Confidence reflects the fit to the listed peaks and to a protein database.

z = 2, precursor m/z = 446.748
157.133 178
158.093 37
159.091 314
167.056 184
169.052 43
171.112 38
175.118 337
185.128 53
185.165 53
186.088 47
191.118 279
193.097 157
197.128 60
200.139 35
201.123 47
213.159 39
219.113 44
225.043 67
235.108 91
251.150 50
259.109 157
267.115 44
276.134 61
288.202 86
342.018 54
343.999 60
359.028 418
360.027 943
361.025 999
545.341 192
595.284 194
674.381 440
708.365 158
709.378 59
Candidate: AFESLGIR - likely, 65%; or FATDGLIR - unlikely, 30%
Another sequence also explains some of the peaks.
Neutral mass: 891.481 Da
Matched peaks under the best match: 175.118 -> y1, 288.202 -> y2, 545.341 -> y5, 674.381 -> y6, 219.113 -> b2, 158.093 -> y1-NH3, 191.118 -> a2

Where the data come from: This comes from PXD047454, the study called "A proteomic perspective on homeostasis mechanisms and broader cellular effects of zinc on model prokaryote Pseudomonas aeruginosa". Source species: Pseudomonas aeruginosa PAO1. Experimental condition: material: cells; medium: M9 minimal medium; time: 16 h (mid-log phase). Proteolysis was carried out with trypsin. The mass spectrometer was Q Exactive.